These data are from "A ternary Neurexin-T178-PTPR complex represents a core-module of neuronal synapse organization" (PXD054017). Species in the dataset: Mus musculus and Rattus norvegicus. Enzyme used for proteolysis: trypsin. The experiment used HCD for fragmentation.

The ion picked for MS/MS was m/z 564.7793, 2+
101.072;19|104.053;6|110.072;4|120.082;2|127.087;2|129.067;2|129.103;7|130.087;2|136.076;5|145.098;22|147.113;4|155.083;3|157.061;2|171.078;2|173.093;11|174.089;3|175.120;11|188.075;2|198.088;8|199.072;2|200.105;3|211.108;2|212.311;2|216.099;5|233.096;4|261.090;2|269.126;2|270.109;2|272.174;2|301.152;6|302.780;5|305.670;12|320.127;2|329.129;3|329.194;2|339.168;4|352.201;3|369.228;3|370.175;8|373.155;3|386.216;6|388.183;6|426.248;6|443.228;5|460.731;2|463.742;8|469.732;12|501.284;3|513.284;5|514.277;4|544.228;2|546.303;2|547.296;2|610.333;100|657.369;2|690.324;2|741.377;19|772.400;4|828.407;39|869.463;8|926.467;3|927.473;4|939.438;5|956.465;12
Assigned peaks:
  175.120 y1 +R
  272.174 y2 +P
  369.228 y3 +P
  426.248 y4 +G
  513.284 y5 +S
  610.333 y6 +P
  305.670 y6++
  741.377 y7 +M
  828.407 y8 +S
  956.465 y9 +Q
  173.093 b2 +TA
  301.152 b3 +Q
  388.183 b4 +S
  352.201 y3-NH3
  939.438 y9-NH3
  469.732 y9-H2O++
  155.083 b2-H2O
  370.175 b4-H2O
  145.098 a2
  198.088 internal QS-H2O
  200.105 internal AQ
  216.099 internal QS
  339.168 internal PSGP
  373.155 internal MPSG
  101.072 immonium Q
  104.053 immonium M
Assignment: TAQSMPSGPPR
Match confidence: secure, 99%
PTMs: none
Formula: C46H77N15O16S
Error: +4.2 ppm
Matched intensity: 73%
Bonds covered: 9 of 10
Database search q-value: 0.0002
Neutral mass: 1127.544 Da
Residues whose order the peaks leave open: T1-A2